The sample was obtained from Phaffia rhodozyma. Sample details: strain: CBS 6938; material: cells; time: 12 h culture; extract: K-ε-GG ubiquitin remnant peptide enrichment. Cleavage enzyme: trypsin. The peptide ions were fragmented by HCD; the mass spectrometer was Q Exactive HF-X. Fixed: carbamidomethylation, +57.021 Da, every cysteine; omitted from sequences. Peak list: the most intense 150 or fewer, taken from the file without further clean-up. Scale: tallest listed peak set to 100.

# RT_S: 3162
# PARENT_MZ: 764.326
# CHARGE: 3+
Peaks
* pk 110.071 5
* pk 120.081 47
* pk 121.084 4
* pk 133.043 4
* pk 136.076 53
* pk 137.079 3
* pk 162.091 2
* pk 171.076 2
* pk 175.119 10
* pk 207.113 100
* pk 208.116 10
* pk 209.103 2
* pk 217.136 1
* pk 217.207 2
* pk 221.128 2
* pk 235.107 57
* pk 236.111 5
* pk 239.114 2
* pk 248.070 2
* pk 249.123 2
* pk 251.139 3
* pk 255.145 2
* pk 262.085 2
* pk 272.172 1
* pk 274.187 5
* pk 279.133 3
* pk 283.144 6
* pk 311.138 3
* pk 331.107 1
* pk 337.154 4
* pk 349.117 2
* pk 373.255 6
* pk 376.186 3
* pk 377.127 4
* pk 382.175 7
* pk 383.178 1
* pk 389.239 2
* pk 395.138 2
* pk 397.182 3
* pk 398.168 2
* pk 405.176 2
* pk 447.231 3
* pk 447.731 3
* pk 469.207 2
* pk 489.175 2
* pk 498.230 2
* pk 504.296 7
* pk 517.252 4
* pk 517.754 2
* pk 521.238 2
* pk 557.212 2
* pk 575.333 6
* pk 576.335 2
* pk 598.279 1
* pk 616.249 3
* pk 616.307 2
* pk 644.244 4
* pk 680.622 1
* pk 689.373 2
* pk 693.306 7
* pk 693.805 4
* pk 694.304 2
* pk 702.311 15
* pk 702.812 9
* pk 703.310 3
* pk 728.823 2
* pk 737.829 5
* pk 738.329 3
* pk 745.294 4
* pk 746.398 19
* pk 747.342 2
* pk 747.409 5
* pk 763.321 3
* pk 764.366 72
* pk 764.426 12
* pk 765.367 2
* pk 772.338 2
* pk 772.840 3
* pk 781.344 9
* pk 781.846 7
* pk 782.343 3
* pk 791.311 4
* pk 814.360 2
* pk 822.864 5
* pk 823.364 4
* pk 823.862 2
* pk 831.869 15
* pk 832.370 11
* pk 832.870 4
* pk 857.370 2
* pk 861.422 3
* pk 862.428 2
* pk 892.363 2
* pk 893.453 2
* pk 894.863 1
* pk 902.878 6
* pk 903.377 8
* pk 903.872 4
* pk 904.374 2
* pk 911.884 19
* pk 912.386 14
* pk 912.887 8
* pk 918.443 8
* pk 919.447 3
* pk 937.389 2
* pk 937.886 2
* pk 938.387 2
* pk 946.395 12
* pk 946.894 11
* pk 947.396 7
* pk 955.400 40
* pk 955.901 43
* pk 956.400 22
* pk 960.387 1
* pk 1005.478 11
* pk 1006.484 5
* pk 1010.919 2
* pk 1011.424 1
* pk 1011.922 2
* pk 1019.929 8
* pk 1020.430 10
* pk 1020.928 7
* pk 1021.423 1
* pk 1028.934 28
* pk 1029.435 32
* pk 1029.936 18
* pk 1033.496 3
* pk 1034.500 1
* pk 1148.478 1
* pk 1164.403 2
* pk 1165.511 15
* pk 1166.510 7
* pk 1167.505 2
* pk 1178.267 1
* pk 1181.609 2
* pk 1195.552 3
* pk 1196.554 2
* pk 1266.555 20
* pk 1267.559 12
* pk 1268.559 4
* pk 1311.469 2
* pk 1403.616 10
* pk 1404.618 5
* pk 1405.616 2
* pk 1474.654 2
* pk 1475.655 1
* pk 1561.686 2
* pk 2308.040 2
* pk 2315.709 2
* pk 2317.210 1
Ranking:
* AYFSCTSAHTCSGDGNAMVVR [0.99]
Formula: C93H143N29O33S3; Calculated monoisotopic mass: 2289.9565 Da; Cleavages seen: 19 of 20; Species: Phaffia rhodozyma
Assignments: immonium H (110.071) | immonium F (120.081) | immonium F isotope (121.084) | immonium C(cam) (133.043) | immonium Y (136.076) | immonium Y isotope (137.079) | y1 (175.119) | a2 (207.113) | a2 isotope (208.116) | int. AH (209.103) | b2 (235.107) | b2 isotope (236.111) | int. HT (239.114) | int. SC (248.070) | int. CT (262.085) | y2 (274.187) | int. YF-28 (283.144) | int. YF (311.138) | int. SCT-18 (331.107) | int. SCT (349.117) | y3 (373.255) | int. FSC-18 (377.127) | b3 (382.175) | b3 isotope (383.178) | int. FSC (395.138) | int. TSAH (397.182) | int. YFS (398.168) | b4 (469.207) | y4 (504.296) | y5 (575.333) | y5 isotope (576.335) | y6 (689.373) | y13-18^2 (693.306) | y13-18^2 isotope (693.805) | y13-18^2 2nd isotope (694.304) | y13^2 (702.311) | y13^2 isotope (702.812) | y13^2 2nd isotope (703.310) | y14-18^2 (728.823) | y14^2 (737.829) | y14^2 isotope (738.329) | y7 (746.398) | y15-18^2 (772.338) | y15-18^2 isotope (772.840) | y15^2 (781.344) | y15^2 isotope (781.846) | y15^2 2nd isotope (782.343) | y16-18^2 (822.864) | y16-18^2 isotope (823.364) | y16-18^2 2nd isotope (823.862) | y16^2 (831.869) | y16^2 isotope (832.370) | y16^2 2nd isotope (832.870) | y8 (861.422) | y8 isotope (862.428) | y17-18^2 (902.878) | y17-17^2 (903.377) | y17-17^2 isotope (903.872) | y17-17^2 2nd isotope (904.374) | y17^2 (911.884) | y17^2 isotope (912.386) | y17^2 2nd isotope (912.887) | y9 (918.443) | y9 isotope (919.447) | y18-18^2 (946.395) | y18-18^2 isotope (946.894) | y18-18^2 2nd isotope (947.396) | y18^2 (955.400) | y18^2 isotope (955.901) | y18^2 2nd isotope (956.400) | y10 (1005.478) | y10 isotope (1006.484) | y19-18^2 (1019.929) | y19-18^2 isotope (1020.430) | y19-18^2 2nd isotope (1020.928) | y19-18^2 3rd isotope (1021.423) | y19^2 (1028.934) | y19^2 isotope (1029.435) | y19^2 2nd isotope (1029.936) | y11-17 (1148.478) | y11 (1165.511) | y11 isotope (1166.510) | y11 2nd isotope (1167.505) | y12 (1266.555) | y12 isotope (1267.559) | y12 2nd isotope (1268.559) | y13 (1403.616) | y13 isotope (1404.618) | y13 2nd isotope (1405.616) | y14 (1474.654) | y14 isotope (1475.655) | y15 (1561.686)